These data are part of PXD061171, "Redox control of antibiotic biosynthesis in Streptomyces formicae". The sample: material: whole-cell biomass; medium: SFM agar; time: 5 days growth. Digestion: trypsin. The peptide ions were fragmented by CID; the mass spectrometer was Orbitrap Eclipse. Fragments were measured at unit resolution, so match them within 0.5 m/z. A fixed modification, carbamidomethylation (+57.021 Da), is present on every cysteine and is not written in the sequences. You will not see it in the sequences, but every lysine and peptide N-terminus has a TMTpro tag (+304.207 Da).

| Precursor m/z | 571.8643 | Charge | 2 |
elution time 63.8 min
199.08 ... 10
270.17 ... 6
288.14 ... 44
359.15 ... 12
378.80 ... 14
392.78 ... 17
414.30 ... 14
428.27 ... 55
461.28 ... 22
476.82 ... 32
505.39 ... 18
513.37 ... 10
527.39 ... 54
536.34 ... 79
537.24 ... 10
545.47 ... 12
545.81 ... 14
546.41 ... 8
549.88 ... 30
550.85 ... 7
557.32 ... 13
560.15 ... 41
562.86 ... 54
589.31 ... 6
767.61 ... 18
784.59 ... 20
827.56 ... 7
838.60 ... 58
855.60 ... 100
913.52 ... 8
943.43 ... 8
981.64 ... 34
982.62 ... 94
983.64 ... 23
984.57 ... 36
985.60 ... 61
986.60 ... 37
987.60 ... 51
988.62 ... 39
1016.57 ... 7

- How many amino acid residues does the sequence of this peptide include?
  A total of 8 residues.

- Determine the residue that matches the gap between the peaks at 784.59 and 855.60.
  Measured gap 71.01 versus residue mass 71.04: a match to alanine (A).

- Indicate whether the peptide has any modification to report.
  The answer is no.

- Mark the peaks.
  270.17  y3-H2O
288.14  y3
359.15  y4
392.78  b4 2+
428.27  b5 2+
461.28  b1
476.82  b6 2+
527.39  b7 2+
557.32  b2-NH3
562.86  p-H2O 2+
767.61  b4-NH3
784.59  b4
827.56  a5
855.60  b5

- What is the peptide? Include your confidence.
  RLPIAPTA
Match probability: 99%

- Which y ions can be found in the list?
  y3 and y4.

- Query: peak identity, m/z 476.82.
  Assignment for m/z 476.82: b6 2+, i.e. the first 6 residues (RLPIAP), charge 2+.

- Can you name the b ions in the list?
  b1, b4, b5, b6 and b7.